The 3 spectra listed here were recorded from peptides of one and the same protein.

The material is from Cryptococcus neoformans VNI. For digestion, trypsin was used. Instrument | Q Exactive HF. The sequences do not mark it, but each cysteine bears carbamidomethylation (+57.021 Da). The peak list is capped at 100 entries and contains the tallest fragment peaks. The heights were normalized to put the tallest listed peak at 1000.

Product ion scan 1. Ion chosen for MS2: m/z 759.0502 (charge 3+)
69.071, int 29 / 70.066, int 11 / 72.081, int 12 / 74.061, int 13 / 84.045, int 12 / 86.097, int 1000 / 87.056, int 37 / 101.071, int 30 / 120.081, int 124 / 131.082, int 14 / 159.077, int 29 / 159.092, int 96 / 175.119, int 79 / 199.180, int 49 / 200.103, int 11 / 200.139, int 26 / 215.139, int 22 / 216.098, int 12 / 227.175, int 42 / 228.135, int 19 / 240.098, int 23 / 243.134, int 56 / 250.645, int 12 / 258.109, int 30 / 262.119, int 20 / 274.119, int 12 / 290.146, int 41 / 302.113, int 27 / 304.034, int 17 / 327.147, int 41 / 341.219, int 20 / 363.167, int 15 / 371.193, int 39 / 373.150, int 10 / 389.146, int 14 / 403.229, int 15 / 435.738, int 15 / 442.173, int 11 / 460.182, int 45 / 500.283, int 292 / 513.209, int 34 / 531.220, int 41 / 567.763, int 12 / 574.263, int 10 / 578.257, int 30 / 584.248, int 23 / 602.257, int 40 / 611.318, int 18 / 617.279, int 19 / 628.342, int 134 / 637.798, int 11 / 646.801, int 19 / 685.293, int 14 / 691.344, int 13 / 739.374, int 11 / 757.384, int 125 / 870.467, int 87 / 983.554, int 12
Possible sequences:
- ASWDAATNTFNLIIEQPIDR [confident]
Identified fragments:
175.119  y1
290.146  y2
403.229  y3
500.283  y4
250.645  y4^2+
628.342  y5
757.384  y6
870.467  y7
435.738  y7^2+
983.554  y8
159.077  b2
460.182  b4
531.220  b5
602.257  b6
611.318  y5-NH3
739.374  y6-H2O
327.147  b3-H2O
442.173  b4-H2O
513.209  b5-H2O
584.248  b6-H2O
685.293  b7-H2O
131.082  a2
574.263  a6
199.180  internal-LI-CO
200.139  internal-NL-CO
215.139  internal-IE-CO
216.098  internal-TN
227.175  internal-LI
228.135  internal-NL
240.098  internal-EQ-H2O
243.134  internal-IE
258.109  internal-EQ
262.119  internal-FN
274.119  internal-SW
302.113  internal-WD
341.219  internal-NLI
363.167  internal-NTF
371.193  internal-IEQ
373.150  internal-WDA
389.146  internal-SWD
70.066  immonium P
74.061  immonium T
84.045  immonium E-H2O
86.097  immonium L/I
87.056  immonium N
101.071  immonium Q
120.081  immonium F
159.092  immonium W

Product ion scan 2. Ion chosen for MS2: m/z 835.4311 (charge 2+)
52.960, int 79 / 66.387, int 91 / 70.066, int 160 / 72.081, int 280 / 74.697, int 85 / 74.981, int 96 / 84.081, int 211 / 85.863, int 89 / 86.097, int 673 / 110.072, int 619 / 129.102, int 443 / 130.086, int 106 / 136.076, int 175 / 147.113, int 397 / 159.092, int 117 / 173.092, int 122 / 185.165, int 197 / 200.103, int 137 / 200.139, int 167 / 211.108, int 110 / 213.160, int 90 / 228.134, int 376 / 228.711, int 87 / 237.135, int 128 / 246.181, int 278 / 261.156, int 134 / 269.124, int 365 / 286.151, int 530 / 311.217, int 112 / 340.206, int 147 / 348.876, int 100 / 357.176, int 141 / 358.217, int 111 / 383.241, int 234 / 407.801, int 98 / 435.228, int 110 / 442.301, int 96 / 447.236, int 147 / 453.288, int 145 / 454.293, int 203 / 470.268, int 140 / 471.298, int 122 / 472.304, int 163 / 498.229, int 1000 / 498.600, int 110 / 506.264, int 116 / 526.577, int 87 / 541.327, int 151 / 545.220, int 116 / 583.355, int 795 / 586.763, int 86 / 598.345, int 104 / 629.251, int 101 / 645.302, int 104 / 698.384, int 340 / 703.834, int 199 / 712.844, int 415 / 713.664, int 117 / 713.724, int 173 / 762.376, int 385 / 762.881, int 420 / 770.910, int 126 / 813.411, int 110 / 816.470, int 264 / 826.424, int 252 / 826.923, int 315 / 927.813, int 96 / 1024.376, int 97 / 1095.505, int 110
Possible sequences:
- ERPDFLVDDLSHVK [confident]
Identified fragments:
147.113  y1
246.181  y2
383.241  y3
470.268  y4
583.355  y5
698.384  y6
813.411  y7
770.910  y13^2+
286.151  b2
498.229  b4
645.302  b5
712.844  b12^2+
762.376  b13^2+
129.102  y1-H2O
130.086  y1-NH3
269.124  b2-NH3
703.834  b12-H2O^2+
826.424  precursor-H2O^2+
826.923  precursor-NH3^2+
185.165  internal-LV-CO
213.160  internal-LV
237.135  internal-HV
70.066  immonium P
72.081  immonium V
84.081  immonium K-NH3
86.097  immonium L/I
110.072  immonium H
762.881  b13^2+ isotope

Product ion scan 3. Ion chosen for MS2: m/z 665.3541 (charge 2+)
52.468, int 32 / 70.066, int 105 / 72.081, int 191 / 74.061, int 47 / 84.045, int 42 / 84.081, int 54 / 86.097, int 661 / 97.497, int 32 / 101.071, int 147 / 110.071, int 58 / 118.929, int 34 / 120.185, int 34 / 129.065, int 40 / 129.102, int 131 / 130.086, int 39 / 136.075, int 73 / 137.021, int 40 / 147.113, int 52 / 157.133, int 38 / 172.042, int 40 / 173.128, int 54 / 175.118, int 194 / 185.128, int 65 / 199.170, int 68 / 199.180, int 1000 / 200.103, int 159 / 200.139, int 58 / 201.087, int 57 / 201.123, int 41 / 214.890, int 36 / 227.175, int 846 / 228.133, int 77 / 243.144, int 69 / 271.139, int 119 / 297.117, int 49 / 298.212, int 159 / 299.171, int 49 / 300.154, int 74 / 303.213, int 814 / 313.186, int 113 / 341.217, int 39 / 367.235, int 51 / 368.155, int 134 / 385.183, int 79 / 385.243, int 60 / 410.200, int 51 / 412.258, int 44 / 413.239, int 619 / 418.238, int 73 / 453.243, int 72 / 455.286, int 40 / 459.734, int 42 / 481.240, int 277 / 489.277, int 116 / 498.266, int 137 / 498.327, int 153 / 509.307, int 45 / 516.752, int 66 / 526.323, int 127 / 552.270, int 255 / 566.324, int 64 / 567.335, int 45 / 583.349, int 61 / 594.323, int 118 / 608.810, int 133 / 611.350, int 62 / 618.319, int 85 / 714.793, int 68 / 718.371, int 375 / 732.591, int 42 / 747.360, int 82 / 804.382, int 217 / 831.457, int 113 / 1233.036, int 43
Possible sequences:
- LLADLGEEADKR [confident]
Identified fragments:
175.118  y1
303.213  y2
418.238  y3
489.277  y4
618.319  y5
747.360  y6
804.382  y7
516.752  y9^2+
552.270  y10^2+
608.810  y11^2+
227.175  b2
298.212  b3
413.239  b4
526.323  b5
583.349  b6
199.180  a2
385.243  a4
498.327  a5
157.133  internal-LA-CO
185.128  internal-LA
201.087  internal-EA
300.154  internal-LAD
84.045  immonium E-H2O
84.081  immonium K-NH3
86.097  immonium L/I

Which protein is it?
Probable phosphatase HAD1 (HAD1, J9VX38).

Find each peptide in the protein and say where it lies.
LLADLGEEADKR (152-163), ERPDFLVDDLSHVK (260-273), ASWDAATNTFNLIIEQPIDR (274-293).

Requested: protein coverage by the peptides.
Covered residues: 46/411 (11%).